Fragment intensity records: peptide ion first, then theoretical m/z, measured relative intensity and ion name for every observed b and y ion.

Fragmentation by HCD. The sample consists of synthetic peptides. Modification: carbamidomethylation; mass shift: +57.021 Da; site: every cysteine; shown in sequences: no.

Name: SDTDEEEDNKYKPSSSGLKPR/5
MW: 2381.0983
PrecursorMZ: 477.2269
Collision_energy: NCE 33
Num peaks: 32
136.589 2 y2^2
175.119 16 y1
203.066 45 b2
272.172 33 y2
285.690 3 y5^2
304.114 3 b3
310.179 15 y9^3
329.206 7 y6^2
372.722 7 y7^2
400.267 12 y3
407.231 3 y11^3
416.238 10 y8^2
464.764 100 y9^2
487.944 14 y13^3
513.351 6 y4
526.286 16 y14^3
528.812 15 y10^2
569.300 25 y15^3
570.372 14 y5
610.343 11 y11^2
612.315 26 y16^3
655.329 22 y17^3
657.404 12 y6
674.391 6 y12^2
693.671 26 y18^3
731.412 6 y13^2
744.436 16 y7
788.926 5 y14^2
831.468 13 y8
853.447 8 y15^2
917.968 4 y16^2
928.521 35 y9

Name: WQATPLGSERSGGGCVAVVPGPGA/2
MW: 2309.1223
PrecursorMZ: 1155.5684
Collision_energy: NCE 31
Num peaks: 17
244.129 33 y3
301.151 13 y4
315.145 5 b2
386.182 4 b3
398.203 100 y5
487.230 3 b4
497.272 13 y6
664.323 1 b13^2
697.367 1 b6
822.383 2 b16^2
857.902 4 b17^2
907.436 3 b18^2
956.970 1 b19^2
1327.639 1 b13
1714.797 1 b17
1813.865 1 b18
1912.933 3 b19

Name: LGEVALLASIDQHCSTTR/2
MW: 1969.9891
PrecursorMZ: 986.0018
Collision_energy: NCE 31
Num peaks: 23
171.113 15 b2
175.119 9 y1
300.155 38 b3
399.224 12 b4
464.246 10 y4
470.261 39 b5
583.345 39 b6
624.277 14 y5
694.833 10 y12^2
696.429 11 b7
751.375 17 y13^2
761.336 16 y6
767.466 4 b8
786.894 11 y14^2
836.428 9 y15^2
889.394 42 y7
1004.421 42 y8
1117.505 23 y9
1204.537 71 y10
1275.575 100 y11
1388.659 49 y12
1501.743 15 y13
1572.780 14 y14